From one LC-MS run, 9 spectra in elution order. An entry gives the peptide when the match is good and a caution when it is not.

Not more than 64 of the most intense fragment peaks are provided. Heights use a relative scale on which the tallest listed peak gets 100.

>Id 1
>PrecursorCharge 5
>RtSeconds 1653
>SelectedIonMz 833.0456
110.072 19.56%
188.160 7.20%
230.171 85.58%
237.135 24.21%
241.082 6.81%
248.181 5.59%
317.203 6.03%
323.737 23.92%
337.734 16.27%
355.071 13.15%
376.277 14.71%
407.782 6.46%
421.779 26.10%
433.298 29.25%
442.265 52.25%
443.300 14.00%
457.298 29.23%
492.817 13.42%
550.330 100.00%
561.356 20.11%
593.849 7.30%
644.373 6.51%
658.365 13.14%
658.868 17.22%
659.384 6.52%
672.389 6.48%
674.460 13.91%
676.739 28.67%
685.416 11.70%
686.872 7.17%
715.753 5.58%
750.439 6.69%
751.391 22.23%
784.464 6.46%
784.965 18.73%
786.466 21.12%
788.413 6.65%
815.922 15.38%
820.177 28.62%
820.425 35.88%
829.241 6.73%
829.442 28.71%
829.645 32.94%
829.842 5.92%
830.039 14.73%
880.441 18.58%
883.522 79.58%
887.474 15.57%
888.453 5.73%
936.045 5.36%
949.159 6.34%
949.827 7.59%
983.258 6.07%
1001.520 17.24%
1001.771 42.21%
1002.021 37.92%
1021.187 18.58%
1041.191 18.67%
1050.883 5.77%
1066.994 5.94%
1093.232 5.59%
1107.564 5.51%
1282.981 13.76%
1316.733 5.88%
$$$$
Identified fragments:
m/z 376.277: y1
m/z 433.298: y2
m/z 561.356: y3
m/z 786.466: y5
m/z 883.522: y6
m/z 442.265: y6^2+
m/z 685.416: y8^2+
m/z 676.739: y12^3+
m/z 949.159: y19^3+
m/z 1021.187: y21^3+
m/z 317.203: b1
m/z 674.460: b2
m/z 337.734: b2^2+
m/z 421.779: b4^2+
m/z 457.298: b5^2+
m/z 492.817: b6^2+
m/z 550.330: b7^2+
m/z 593.849: b8^2+
m/z 658.365: b9^2+
m/z 686.872: b10^2+
m/z 815.922: b12^2+
m/z 880.441: b13^2+
m/z 1066.994: b16^2+
m/z 1093.232: b22^3+
m/z 672.389: y4-NH3
m/z 829.241: p-H2O^5+
m/z 829.442: p-NH3^5+
m/z 230.171: whole tag
m/z 658.868: b9^2+ isotope
m/z 829.645: p-NH3^5+ isotope
m/z 829.842: p-NH3^5+ 2nd isotope
m/z 830.039: p-NH3^5+ 3rd isotope
Sequence: (+229.16)-SK(+229.16)PAAADSEGEEEEEDTAK(+229.16)EK(+229.16)EPPQQGK(+229.16) picked at isotope +1 (near certain)
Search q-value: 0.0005

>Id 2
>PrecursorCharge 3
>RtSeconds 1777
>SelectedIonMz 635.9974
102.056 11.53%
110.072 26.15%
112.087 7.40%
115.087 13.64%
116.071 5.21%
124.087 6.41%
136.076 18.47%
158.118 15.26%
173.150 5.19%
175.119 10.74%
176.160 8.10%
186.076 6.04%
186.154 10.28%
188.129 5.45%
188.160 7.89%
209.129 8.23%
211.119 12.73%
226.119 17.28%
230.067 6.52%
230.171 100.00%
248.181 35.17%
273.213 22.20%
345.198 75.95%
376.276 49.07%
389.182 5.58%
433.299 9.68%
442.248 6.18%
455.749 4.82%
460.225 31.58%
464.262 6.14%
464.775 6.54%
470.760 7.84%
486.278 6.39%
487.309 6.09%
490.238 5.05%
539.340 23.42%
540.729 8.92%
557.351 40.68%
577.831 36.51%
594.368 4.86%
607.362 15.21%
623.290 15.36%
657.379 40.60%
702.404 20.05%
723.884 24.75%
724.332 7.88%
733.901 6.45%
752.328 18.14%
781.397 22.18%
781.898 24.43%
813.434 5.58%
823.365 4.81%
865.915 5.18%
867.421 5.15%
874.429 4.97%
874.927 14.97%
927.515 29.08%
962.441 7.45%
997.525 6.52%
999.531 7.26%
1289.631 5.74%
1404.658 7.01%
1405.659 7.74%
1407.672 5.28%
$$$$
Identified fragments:
m/z 376.276: y1
m/z 539.340: y2
m/z 702.404: y3
m/z 927.515: y5
m/z 464.262: y5^2+
m/z 577.831: y7^2+
m/z 723.884: y9^2+
m/z 781.397: y10^2+
m/z 345.198: b1
m/z 460.225: b2
m/z 623.290: b3
m/z 752.328: b4
m/z 823.365: b5
m/z 490.238: b6^2+
m/z 813.434: y4-NH3
m/z 455.749: y5-NH3^2+
m/z 962.441: b6-NH3
m/z 724.332: a4
m/z 389.182: PQY internal
m/z 102.056: immonium E
m/z 112.087: immonium R-NH3
m/z 136.076: immonium Y
m/z 230.171: whole tag
m/z 781.898: y10^2+ isotope
Sequence: (+229.16)-N(+0.98)DYEARPQYYK(+229.16) (near certain)
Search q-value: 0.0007

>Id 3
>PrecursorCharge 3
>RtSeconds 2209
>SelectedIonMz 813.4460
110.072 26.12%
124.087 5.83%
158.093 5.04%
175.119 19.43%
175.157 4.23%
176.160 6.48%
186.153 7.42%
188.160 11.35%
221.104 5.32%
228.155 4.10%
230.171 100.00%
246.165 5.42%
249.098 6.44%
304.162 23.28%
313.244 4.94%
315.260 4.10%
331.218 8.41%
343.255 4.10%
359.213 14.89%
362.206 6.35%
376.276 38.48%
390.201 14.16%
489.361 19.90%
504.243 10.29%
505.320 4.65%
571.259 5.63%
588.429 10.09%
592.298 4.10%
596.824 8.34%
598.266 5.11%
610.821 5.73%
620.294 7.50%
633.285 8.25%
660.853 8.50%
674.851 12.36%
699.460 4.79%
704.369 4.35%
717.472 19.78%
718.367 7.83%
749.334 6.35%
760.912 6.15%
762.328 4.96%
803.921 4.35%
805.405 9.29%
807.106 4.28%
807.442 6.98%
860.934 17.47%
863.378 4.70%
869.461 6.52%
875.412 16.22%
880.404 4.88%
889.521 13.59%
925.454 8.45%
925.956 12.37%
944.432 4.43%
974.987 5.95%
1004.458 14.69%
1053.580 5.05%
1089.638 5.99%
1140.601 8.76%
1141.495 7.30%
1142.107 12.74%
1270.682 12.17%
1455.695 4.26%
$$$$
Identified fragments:
m/z 376.276: y1
m/z 489.361: y2
m/z 588.429: y3
m/z 717.472: y4
m/z 889.521: y6
m/z 1089.638: y8
m/z 390.201: b1
m/z 620.294: b3
m/z 749.334: b4
m/z 863.378: b5
m/z 610.821: b6^2+
m/z 674.851: b7^2+
m/z 718.367: b8^2+
m/z 860.934: b11^2+
m/z 925.454: b12^2+
m/z 974.987: b13^2+
m/z 699.460: y4-H2O
m/z 362.206: a1
m/z 592.298: a3
m/z 807.106: p-H2O^3+
m/z 807.442: p-NH3^3+
m/z 230.171: whole tag
m/z 925.956: b12^2+ isotope
Sequence: (+229.16)-C(+57.02)TEENK(+229.16)QSLGDEVLK(+229.16) picked at isotope +1 (near certain)
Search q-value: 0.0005

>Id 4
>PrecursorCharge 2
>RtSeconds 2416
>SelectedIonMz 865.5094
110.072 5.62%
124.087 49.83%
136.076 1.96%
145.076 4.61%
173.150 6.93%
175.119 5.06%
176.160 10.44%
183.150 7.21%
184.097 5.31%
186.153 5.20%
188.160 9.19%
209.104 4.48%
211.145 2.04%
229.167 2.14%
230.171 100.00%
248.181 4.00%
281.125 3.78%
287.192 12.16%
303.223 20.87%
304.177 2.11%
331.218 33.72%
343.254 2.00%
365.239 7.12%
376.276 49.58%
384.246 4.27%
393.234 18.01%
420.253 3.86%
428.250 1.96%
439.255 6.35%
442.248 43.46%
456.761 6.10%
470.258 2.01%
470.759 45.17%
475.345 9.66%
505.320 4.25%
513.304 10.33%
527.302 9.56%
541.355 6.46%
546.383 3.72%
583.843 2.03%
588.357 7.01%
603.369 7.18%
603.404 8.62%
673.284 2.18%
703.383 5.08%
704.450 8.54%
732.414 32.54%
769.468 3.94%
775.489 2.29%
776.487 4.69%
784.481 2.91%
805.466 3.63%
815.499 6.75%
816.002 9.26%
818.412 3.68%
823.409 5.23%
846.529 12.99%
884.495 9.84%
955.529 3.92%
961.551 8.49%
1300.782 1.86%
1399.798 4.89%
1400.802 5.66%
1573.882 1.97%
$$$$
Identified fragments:
m/z 376.276: y1
m/z 475.345: y2
m/z 546.383: y3
m/z 603.404: y4
m/z 704.450: y5
m/z 775.489: y6
m/z 846.529: y7
m/z 961.551: y8
m/z 1399.798: y11
m/z 331.218: b1
m/z 541.355: b3
m/z 769.468: b4
m/z 884.495: b5
m/z 955.529: b6
m/z 303.223: a1
m/z 439.255: PIK(+100.02) internal
m/z 230.171: whole tag
m/z 1400.802: y11 isotope
Sequence: (+229.16)-TPIK(+100.02)DAATGAVK(+229.16) (very likely)
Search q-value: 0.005

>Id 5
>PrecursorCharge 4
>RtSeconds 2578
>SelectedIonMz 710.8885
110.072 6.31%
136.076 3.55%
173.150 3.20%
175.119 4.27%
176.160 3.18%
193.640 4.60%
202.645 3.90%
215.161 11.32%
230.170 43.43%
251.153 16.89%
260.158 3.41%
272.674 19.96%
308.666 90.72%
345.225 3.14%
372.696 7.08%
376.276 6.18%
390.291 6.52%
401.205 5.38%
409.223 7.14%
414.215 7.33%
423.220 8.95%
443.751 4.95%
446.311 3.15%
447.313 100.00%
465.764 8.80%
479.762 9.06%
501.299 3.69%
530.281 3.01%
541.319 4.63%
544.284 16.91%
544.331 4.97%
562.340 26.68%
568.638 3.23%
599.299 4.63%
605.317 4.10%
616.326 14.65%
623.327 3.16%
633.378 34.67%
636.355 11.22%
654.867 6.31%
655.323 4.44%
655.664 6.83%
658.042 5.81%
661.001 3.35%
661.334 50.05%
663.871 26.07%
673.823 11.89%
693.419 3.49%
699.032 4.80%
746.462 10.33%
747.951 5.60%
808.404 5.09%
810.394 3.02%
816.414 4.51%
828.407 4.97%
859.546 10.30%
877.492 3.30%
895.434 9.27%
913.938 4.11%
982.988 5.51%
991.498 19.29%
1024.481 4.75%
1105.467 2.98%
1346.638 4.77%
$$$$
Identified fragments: no assignments
Sequence: no reliable match

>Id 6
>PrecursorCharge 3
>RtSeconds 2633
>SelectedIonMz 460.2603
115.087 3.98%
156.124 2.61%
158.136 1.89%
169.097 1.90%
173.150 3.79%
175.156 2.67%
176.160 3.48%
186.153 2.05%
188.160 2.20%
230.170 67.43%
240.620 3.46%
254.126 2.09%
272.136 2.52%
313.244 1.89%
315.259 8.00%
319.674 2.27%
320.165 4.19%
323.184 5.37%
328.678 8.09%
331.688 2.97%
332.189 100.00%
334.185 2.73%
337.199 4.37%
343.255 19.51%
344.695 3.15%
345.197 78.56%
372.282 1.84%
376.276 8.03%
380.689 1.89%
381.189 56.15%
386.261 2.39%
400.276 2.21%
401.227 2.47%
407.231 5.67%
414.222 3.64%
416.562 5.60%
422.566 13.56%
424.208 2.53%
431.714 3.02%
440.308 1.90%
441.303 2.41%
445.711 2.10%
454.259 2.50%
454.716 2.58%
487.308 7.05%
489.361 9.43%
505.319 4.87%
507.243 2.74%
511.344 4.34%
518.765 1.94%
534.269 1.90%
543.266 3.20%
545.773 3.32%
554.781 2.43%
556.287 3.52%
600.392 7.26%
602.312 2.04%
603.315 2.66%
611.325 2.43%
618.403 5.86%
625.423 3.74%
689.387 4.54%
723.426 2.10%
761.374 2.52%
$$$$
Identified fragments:
m/z 489.361: y2
m/z 618.403: y3
m/z 518.765: y7^2+
m/z 343.255: b1
m/z 440.308: b2
m/z 511.344: b3
m/z 761.374: b5
m/z 600.392: y3-H2O
m/z 315.259: a1
m/z 454.259: p-H2O^3+
m/z 230.170: whole tag
Sequence: (+229.16)-LPAPDEK(+229.16)I and a calcium ion in place of two protons (+37.947 Da), position not fixed by the fragments (toss-up)

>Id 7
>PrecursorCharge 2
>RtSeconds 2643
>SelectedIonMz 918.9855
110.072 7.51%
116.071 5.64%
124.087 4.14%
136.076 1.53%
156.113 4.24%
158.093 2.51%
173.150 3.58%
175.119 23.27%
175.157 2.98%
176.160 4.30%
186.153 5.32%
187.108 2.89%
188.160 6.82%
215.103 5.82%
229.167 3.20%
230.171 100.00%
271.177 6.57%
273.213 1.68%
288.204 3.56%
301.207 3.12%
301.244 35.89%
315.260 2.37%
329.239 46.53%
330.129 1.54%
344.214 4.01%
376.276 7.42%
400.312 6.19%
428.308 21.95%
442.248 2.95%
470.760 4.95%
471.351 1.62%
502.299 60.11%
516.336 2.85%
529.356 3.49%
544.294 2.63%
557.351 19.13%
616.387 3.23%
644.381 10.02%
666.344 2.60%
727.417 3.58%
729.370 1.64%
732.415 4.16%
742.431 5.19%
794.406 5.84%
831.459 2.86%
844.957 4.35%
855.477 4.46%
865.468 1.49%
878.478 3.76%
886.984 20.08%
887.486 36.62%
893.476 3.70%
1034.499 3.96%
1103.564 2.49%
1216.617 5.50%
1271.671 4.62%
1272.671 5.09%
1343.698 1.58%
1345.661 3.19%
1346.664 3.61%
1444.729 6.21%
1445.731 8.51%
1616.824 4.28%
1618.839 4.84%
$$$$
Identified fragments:
m/z 175.119: y1
m/z 288.204: y2
m/z 502.299: y4
m/z 831.459: y7
m/z 329.239: b1
m/z 428.308: b2
m/z 557.351: b3
m/z 644.381: b4
m/z 158.093: y1-NH3
m/z 271.177: y2-NH3
m/z 1216.617: y11-CH4SO
m/z 1345.661: y12-CH4SO
m/z 1444.729: y13-CH4SO
m/z 727.417: b5-CH4SO
m/z 855.477: b6-CH4SO
m/z 1271.671: b10-CH4SO
m/z 301.244: a1
m/z 400.312: a2
m/z 529.356: a3
m/z 616.387: a4
m/z 886.984: p-CH4SO^2+
m/z 187.108: AE(+14.02)-CO internal
m/z 215.103: AE(+14.02) internal
m/z 330.129: DAE(+14.02) internal
m/z 230.171: whole tag
m/z 887.486: p-CH4SO^2+ isotope
m/z 1272.671: b10-CH4SO isotope
m/z 1346.664: y12-CH4SO isotope
m/z 1445.731: y13-CH4SO isotope
Sequence: (+229.16)-VVESM(+15.99)QSTLDAE(+14.02)IR (very likely)
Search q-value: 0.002

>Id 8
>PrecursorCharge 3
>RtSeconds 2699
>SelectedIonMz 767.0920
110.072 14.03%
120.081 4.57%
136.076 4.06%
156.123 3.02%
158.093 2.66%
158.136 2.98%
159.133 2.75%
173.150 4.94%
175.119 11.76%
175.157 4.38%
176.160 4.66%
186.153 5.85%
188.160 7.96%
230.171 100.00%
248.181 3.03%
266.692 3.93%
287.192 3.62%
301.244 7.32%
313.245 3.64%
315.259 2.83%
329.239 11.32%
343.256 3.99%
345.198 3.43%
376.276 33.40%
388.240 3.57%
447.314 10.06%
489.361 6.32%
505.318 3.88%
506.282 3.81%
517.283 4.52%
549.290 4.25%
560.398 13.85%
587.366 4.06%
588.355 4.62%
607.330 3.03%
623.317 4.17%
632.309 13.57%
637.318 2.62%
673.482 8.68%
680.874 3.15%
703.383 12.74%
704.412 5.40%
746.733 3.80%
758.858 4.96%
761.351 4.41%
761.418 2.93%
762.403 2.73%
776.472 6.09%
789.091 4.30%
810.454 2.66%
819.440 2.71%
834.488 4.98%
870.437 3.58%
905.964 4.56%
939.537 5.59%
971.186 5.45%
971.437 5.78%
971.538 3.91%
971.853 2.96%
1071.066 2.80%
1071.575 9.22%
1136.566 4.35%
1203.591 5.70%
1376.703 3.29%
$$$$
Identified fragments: no assignments
Sequence: not identified

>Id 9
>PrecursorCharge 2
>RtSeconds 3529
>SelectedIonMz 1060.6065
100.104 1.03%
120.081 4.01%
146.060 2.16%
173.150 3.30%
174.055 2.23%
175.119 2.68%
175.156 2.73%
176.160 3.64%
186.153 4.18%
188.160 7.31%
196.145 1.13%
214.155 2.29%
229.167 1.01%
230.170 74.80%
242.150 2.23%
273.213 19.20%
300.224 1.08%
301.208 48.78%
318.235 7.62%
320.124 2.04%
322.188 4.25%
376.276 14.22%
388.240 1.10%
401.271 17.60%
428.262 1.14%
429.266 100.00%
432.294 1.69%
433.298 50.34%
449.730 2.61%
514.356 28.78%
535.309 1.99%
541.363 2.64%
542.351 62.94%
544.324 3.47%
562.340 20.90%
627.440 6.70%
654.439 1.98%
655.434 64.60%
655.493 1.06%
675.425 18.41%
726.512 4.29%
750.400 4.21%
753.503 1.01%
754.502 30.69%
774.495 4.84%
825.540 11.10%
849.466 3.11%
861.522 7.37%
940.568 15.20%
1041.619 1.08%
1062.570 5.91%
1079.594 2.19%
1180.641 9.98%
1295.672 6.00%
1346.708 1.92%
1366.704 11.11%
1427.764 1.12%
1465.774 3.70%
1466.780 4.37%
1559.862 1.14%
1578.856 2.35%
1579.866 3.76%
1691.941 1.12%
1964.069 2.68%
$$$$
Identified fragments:
m/z 376.276: y1
m/z 433.298: y2
m/z 562.340: y3
m/z 675.425: y4
m/z 774.495: y5
m/z 861.522: y6
m/z 1079.594: y7
m/z 1180.641: y8
m/z 1295.672: y9
m/z 1366.704: y10
m/z 1465.774: y11
m/z 1578.856: y12
m/z 1691.941: y13
m/z 301.208: b1
m/z 429.266: b2
m/z 542.351: b3
m/z 655.434: b4
m/z 754.502: b5
m/z 825.540: b6
m/z 940.568: b7
m/z 1041.619: b8
m/z 1346.708: b10
m/z 544.324: y3-H2O
m/z 1062.570: y7-NH3
m/z 1427.764: b11-H2O
m/z 273.213: a1
m/z 401.271: a2
m/z 514.356: a3
m/z 627.440: a4
m/z 726.512: a5
m/z 214.155: QI-CO internal
m/z 242.150: QI internal
m/z 320.124: TW(+31.99) internal
m/z 230.170: whole tag
m/z 1466.780: y11 isotope
m/z 1579.866: y12 isotope
Sequence: (+229.16)-AQILVADTW(+31.99)SVLEGK(+229.16) (very likely)
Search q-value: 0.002

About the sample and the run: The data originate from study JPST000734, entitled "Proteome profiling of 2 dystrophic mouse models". The specimen is from Mus musculus. Experimental condition: strain: C57BL/6 background; material: tibialis anterior muscle; health: mixed: healthy and Duchenne muscular dystrophy models; multiplexed genotypes: wild type, mdx, mdx52 (3 mice each); fraction: IEF fraction 42. Proteins were proteolysed with trypsin. Recorded with HCD fragmentation (instrument: Q Exactive).